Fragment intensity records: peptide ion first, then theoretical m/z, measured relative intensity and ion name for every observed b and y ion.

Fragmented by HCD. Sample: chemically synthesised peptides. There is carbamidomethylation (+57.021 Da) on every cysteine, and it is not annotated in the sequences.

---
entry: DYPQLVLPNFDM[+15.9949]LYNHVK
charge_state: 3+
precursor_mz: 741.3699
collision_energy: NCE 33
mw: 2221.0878
ms2:
- {moz: 147.113, h: 29, label: "y1"}
- {moz: 246.181, h: 18, label: "y2"}
- {moz: 279.098, h: 9, label: "b2"}
- {moz: 383.240, h: 19, label: "y3"}
- {moz: 460.737, h: 5, label: "y7++"}
- {moz: 497.283, h: 20, label: "y4"}
- {moz: 504.209, h: 5, label: "b4"}
- {moz: 518.250, h: 8, label: "y8++"}
- {moz: 591.784, h: 7, label: "y9++"}
- {moz: 617.293, h: 6, label: "b5"}
- {moz: 648.806, h: 9, label: "y10++"}
- {moz: 660.346, h: 40, label: "y5"}
- {moz: 697.332, h: 100, label: "y11++"}
- {moz: 716.361, h: 5, label: "b6"}
- {moz: 753.874, h: 18, label: "y12++"}
- {moz: 773.430, h: 32, label: "y6"}
- {moz: 829.445, h: 4, label: "b7"}
- {moz: 859.950, h: 5, label: "y14++"}
- {moz: 920.466, h: 21, label: "y7"}
- {moz: 972.506, h: 15, label: "y16++"}
- {moz: 1035.493, h: 29, label: "y8"}
- {moz: 1182.561, h: 17, label: "y9"}
- {moz: 1296.604, h: 13, label: "y10"}
- {moz: 1393.657, h: 63, label: "y11"}
- {moz: 1506.741, h: 14, label: "y12"}
- {moz: 1605.809, h: 5, label: "y13"}

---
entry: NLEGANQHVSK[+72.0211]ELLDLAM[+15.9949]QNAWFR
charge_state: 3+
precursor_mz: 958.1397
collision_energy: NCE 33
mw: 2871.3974
ms2:
- {moz: 175.119, h: 89, label: "y1"}
- {moz: 228.134, h: 100, label: "b2"}
- {moz: 322.187, h: 66, label: "y2"}
- {moz: 357.177, h: 78, label: "b3"}
- {moz: 414.198, h: 11, label: "b4"}
- {moz: 484.724, h: 15, label: "y7++"}
- {moz: 508.267, h: 44, label: "y3"}
- {moz: 579.304, h: 42, label: "y4"}
- {moz: 625.810, h: 13, label: "b11++"}
- {moz: 690.331, h: 63, label: "b12++"}
- {moz: 690.840, h: 25, label: "y11++"}
- {moz: 693.347, h: 60, label: "y5"}
- {moz: 727.337, h: 11, label: "b7"}
- {moz: 746.873, h: 19, label: "b13++"}
- {moz: 821.405, h: 60, label: "y6"}
- {moz: 860.929, h: 17, label: "b15++"}
- {moz: 864.396, h: 13, label: "b8"}
- {moz: 963.464, h: 33, label: "b9"}
- {moz: 968.441, h: 63, label: "y7"}
- {moz: 1039.478, h: 77, label: "y8"}
- {moz: 1050.496, h: 18, label: "b10"}
- {moz: 1137.570, h: 16, label: "y18++"}
- {moz: 1152.562, h: 54, label: "y9"}
- {moz: 1250.612, h: 23, label: "b11"}
- {moz: 1267.589, h: 72, label: "y10"}
- {moz: 1323.142, h: 12, label: "y22++"}
- {moz: 1379.655, h: 45, label: "b12"}
- {moz: 1380.673, h: 62, label: "y11"}
- {moz: 1492.739, h: 19, label: "b13"}
- {moz: 1493.757, h: 25, label: "y12"}
- {moz: 1605.823, h: 14, label: "b14"}
- {moz: 1833.934, h: 11, label: "b16"}

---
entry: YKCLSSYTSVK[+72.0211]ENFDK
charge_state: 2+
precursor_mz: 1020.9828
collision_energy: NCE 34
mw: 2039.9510
ms2:
- {moz: 147.113, h: 64, label: "y1"}
- {moz: 409.208, h: 28, label: "y3"}
- {moz: 652.294, h: 91, label: "y5"}
- {moz: 738.846, h: 33, label: "y12++"}
- {moz: 759.861, h: 10, label: "b12++"}
- {moz: 795.388, h: 46, label: "y13++"}
- {moz: 951.478, h: 52, label: "y7"}
- {moz: 1476.685, h: 100, label: "y12"}
- {moz: 1589.769, h: 36, label: "y13"}

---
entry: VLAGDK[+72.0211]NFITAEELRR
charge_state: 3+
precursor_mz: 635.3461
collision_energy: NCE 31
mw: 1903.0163
ms2:
- {moz: 175.119, h: 49, label: "y1"}
- {moz: 213.160, h: 24, label: "b2"}
- {moz: 284.197, h: 4, label: "b3"}
- {moz: 287.177, h: 1, label: "y4++"}
- {moz: 341.218, h: 15, label: "b4"}
- {moz: 387.217, h: 1, label: "y6++"}
- {moz: 444.304, h: 4, label: "y3"}
- {moz: 459.240, h: 8, label: "b8++"}
- {moz: 494.283, h: 8, label: "y8++"}
- {moz: 515.782, h: 2, label: "b9++"}
- {moz: 567.817, h: 3, label: "y9++"}
- {moz: 573.347, h: 1, label: "y4"}
- {moz: 624.838, h: 12, label: "y10++"}
- {moz: 656.361, h: 1, label: "b6"}
- {moz: 724.896, h: 19, label: "y11++"}
- {moz: 782.410, h: 15, label: "y12++"}
- {moz: 810.921, h: 37, label: "y13++"}
- {moz: 846.439, h: 100, label: "y14++"}
- {moz: 865.460, h: 1, label: "b15++"}
- {moz: 874.474, h: 1, label: "y7"}
- {moz: 902.981, h: 6, label: "y15++"}
- {moz: 917.473, h: 1, label: "b8"}
- {moz: 987.558, h: 1, label: "y8"}
- {moz: 1030.557, h: 1, label: "b9"}
- {moz: 1134.627, h: 1, label: "y9"}
- {moz: 1248.670, h: 1, label: "y10"}
- {moz: 1448.786, h: 1, label: "y11"}

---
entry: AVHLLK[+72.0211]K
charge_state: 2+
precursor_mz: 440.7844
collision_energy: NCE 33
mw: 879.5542
ms2:
- {moz: 147.113, h: 18, label: "y1"}
- {moz: 171.113, h: 5, label: "b2"}
- {moz: 308.172, h: 27, label: "b3"}
- {moz: 347.229, h: 40, label: "y2"}
- {moz: 355.732, h: 100, label: "y5++"}
- {moz: 405.266, h: 6, label: "y6++"}
- {moz: 421.256, h: 10, label: "b4"}
- {moz: 460.313, h: 34, label: "y3"}
- {moz: 534.340, h: 5, label: "b5"}
- {moz: 573.397, h: 34, label: "y4"}
- {moz: 710.456, h: 20, label: "y5"}

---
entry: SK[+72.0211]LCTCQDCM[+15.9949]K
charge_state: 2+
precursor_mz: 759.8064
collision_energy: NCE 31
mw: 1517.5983
ms2:
- {moz: 147.113, h: 13, label: "y1"}
- {moz: 288.155, h: 100, label: "b2"}
- {moz: 294.148, h: 5, label: "y2"}
- {moz: 401.239, h: 39, label: "b3"}
- {moz: 662.318, h: 2, label: "b5"}

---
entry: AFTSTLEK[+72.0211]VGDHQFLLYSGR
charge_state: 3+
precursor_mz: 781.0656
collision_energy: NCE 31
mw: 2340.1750
ms2:
- {moz: 160.090, h: 1, label: "y3++"}
- {moz: 175.119, h: 62, label: "y1"}
- {moz: 219.113, h: 100, label: "b2"}
- {moz: 232.140, h: 13, label: "y2"}
- {moz: 319.172, h: 20, label: "y3"}
- {moz: 320.160, h: 24, label: "b3"}
- {moz: 407.193, h: 5, label: "b4"}
- {moz: 482.236, h: 44, label: "y4"}
- {moz: 508.240, h: 6, label: "b5"}
- {moz: 525.279, h: 1, label: "b9++"}
- {moz: 560.799, h: 2, label: "y9++"}
- {moz: 595.320, h: 27, label: "y5"}
- {moz: 618.312, h: 6, label: "y10++"}
- {moz: 646.823, h: 7, label: "y11++"}
- {moz: 696.357, h: 36, label: "y12++"}
- {moz: 708.404, h: 35, label: "y6"}
- {moz: 750.367, h: 2, label: "b7"}
- {moz: 796.415, h: 23, label: "y13++"}
- {moz: 817.396, h: 4, label: "b14++"}
- {moz: 855.472, h: 32, label: "y7"}
- {moz: 860.936, h: 73, label: "y14++"}
- {moz: 917.478, h: 14, label: "y15++"}
- {moz: 968.002, h: 27, label: "y16++"}
- {moz: 983.531, h: 27, label: "y8"}
- {moz: 1011.518, h: 33, label: "y17++"}
- {moz: 1012.012, h: 59, label: "b17++"}
- {moz: 1049.551, h: 1, label: "b9"}
- {moz: 1062.042, h: 45, label: "y18++"}
- {moz: 1106.573, h: 4, label: "b10"}
- {moz: 1120.590, h: 15, label: "y9"}
- {moz: 1235.617, h: 6, label: "y10"}
- {moz: 1292.638, h: 36, label: "y11"}
- {moz: 1391.707, h: 4, label: "y12"}
- {moz: 1591.823, h: 5, label: "y13"}